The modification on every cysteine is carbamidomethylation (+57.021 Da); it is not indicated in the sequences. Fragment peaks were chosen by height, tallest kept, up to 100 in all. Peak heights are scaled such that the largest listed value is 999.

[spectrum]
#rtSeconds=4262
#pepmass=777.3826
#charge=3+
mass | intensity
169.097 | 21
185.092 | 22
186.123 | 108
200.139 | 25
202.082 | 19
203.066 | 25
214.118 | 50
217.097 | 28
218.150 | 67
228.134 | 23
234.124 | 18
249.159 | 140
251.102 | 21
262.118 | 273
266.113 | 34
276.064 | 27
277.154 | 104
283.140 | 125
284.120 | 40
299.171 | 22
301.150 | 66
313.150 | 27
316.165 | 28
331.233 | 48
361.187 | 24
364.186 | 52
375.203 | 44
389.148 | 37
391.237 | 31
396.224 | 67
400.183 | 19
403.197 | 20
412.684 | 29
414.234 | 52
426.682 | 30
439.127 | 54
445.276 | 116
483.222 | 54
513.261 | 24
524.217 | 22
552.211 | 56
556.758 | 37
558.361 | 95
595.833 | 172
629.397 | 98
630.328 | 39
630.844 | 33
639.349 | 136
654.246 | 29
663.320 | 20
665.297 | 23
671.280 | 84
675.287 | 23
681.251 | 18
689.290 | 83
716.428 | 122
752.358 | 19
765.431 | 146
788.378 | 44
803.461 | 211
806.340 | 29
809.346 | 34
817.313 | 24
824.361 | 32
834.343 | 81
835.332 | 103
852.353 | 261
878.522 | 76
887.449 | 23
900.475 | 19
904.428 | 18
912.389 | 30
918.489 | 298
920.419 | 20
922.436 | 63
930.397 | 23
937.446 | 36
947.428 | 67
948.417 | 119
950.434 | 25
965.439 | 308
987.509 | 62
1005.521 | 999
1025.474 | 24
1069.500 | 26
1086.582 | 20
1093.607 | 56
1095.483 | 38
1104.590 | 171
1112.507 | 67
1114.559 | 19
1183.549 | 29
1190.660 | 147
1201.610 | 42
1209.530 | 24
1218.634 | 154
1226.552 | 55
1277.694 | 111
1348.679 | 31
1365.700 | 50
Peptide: EK[Carbamyl]ICDYLFNVSDSSALNLAK, tentative or [Carbamyl]-EKICDYLFNVSDSSALNLAK, speculative
The doubt is over which residue is modified.
From protein: Double-stranded RNA-specific adenosine deaminase (ADAR, P55265); Taxon: Homo sapiens
Peak identities, taking the likeliest candidate: 1005.521 y10, 965.439 b7, 918.489 y9, 262.118 internal FN, 852.353 b6, 803.461 y8, 1104.590 y11, 1218.634 y12, 249.159 internal YL-28, 283.140 b2-18, 716.428 y7, 948.417 b7-17, 445.276 y4, 186.123 internal NV-28, 277.154 internal YL, 835.332 b6-17, 629.397 y6, 558.361 y5, 671.280 b5-18, 689.290 b5, 834.343 b6-18, 1112.507 b8, 396.224 b3-18, 218.150 y2, 947.428 b7-18, 301.150 b2, 987.509 y10-18, 552.211 internal ICDY, 1226.552 b9, 439.127 internal CDY, 483.222 b7^2+, 414.234 b3, 1365.700 y13, 214.118 internal NV, 331.233 y3, 375.203 internal LFN, 1201.610 y12-17, 284.120 b2-17, 1095.483 b8-17, 556.758 b8^2+, 389.148 internal ICD, 937.446 a7, 824.361 a6, 1348.679 y13-17, 426.682 b6^2+, 276.064 internal CD, 200.139 y2-18, 203.066 internal SD, 1209.530 b9-17, 361.187 internal FNV, 228.134 internal LN, 299.171 internal ALN, 1086.582 y11-18, 900.475 y9-18, 234.124 internal FN-28

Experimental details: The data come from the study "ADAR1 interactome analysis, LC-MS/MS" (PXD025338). Derived from Homo sapiens. Experimental condition: strain: HEK-293T; material: cells. Protease for the digest: trypsin. The spectra come from Q Exactive, and fragmentation was by HCD.